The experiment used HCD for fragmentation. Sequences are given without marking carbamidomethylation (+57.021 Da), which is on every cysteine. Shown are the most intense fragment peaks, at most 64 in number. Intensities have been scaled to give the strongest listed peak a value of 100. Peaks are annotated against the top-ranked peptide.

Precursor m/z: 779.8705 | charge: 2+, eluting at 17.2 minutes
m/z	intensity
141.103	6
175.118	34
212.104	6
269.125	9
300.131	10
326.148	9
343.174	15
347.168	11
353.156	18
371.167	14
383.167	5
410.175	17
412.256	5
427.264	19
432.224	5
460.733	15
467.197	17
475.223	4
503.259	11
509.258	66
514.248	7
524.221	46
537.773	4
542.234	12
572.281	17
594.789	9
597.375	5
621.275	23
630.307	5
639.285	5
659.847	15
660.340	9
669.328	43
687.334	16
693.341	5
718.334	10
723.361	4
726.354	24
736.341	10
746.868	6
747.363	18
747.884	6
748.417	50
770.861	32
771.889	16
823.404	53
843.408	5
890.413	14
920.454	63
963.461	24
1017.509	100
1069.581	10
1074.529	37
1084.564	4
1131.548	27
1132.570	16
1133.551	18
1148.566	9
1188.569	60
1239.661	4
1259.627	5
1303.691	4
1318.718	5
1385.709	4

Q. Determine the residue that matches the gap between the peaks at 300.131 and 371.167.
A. Measured gap 71.036 versus residue mass 71.037: a match to alanine (A).

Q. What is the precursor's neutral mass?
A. Mass (neutral) 1557.726 Da, computed as (m/z − 1.00728) × 2.

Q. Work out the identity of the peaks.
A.
175.12,y1+
347.17,y3+
475.22,y5+
572.28,y6+
669.33,y7+
726.35,y8+
823.40,y9+
920.45,y10+
460.73,y10++
1017.51,y11+
509.26,y11++
1074.53,y12+
537.77,y12++
1131.55,y13+
1188.57,y14+
594.79,y14++
1259.63,y15+
630.31,y15++
687.33,y17++
300.13,b5+
371.17,b6+
542.23,b9+
639.29,b10+
736.34,b11+
890.41,b13+
353.16,b6-H2O+
410.18,b7-H2O+
467.20,b8-H2O+
524.22,b9-H2O+
621.28,b10-H2O+
718.33,b11-H2O+
343.17,a6+
770.86,precursor-H2O++
212.10,internal-GGP
269.13,internal-GGGP
503.26,internal-PPGPPG

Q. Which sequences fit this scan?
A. GGAGGAGGGPPPGPPGAGDR
Match confidence: 99%

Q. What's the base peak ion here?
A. Identity of m/z 1017.509: y11+ - the last 11 residues (PPPGPPGAGDR), charge 1+.

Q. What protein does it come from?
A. Far upstream element-binding protein 2 (KHSRP, Q92945), residues 21 to 40.

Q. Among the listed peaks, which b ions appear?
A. b5, b6, b9, b10, b11 and b13.